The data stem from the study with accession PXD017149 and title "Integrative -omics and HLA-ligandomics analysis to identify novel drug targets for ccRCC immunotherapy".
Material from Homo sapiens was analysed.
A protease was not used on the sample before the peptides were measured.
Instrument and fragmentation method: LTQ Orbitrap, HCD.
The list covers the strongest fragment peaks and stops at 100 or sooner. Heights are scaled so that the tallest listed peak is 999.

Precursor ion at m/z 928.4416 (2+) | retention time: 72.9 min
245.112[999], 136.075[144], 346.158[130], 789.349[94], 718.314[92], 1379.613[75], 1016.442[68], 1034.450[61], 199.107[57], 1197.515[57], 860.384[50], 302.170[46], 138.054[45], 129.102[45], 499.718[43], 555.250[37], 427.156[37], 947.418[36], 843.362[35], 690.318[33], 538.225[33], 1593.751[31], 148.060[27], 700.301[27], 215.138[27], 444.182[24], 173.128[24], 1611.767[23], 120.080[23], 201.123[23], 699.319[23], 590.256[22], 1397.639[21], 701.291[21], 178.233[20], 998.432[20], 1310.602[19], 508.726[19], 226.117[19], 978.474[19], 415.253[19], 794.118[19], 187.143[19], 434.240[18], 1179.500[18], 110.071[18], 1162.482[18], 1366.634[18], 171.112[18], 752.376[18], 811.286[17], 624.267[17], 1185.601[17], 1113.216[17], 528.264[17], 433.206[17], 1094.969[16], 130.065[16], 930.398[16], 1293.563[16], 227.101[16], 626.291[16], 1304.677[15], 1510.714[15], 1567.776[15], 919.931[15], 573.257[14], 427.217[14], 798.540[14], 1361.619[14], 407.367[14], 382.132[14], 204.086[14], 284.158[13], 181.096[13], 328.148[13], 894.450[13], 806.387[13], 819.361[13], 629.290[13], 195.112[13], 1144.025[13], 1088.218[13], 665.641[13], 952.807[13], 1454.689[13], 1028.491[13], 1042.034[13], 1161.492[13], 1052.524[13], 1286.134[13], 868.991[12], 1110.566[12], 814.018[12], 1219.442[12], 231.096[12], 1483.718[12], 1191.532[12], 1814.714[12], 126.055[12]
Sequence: (pyro)-QSNNKYAASSYLSLTPE
Estimated confidence: 99%
Competing matches: none close
Modifications: cyclisation to pyroglutamate on the N-terminus
Chemical formula: C81H122N20O30
Intensity explained: 75%
Precursor neutral mass: 1854.869 Da
Order taken from the database: Q1-N4
Assigned peaks: 148.060 = y1; 245.112 = y2; 346.158 = y3; 427.156 = b4; 555.250 = b5; 718.314 = b6; 789.349 = b7; 860.384 = b8; 947.418 = b9; 1034.450 = b10; 1197.515 = b11; 1310.602 = b12; 1397.639 = b13; 699.319 = b13²⁺; 1510.714 = b14; 1611.767 = b15; 806.387 = b15²⁺; 227.101 = y2-H2O; 328.148 = y3-H2O; 528.264 = y5-H2O; 978.474 = y9-H2O; 538.225 = b5-NH3; 700.301 = b6-H2O; 701.291 = b6-NH3; 843.362 = b8-NH3; 930.398 = b9-NH3; 1016.442 = b10-H2O; 508.726 = b10-H2O²⁺; 1179.500 = b11-H2O; 590.256 = b11-H2O²⁺; 1293.563 = b12-NH3; 1379.613 = b13-H2O; 690.318 = b13-H2O²⁺; 1593.751 = b15-H2O; 919.931 = parent-NH3²⁺; 171.112 = int. TP-CO; 173.128 = int. LS-CO; 181.096 = int. TP-H2O; 187.143 = int. LT-CO; 199.107 = int. TP; 201.123 = int. LS; 215.138 = int. LT; 284.158 = int. SLT-H2O; 302.170 = int. SLT; 415.253 = int. LSLT; 434.240 = int. KYAA; 136.075 = Imm-Y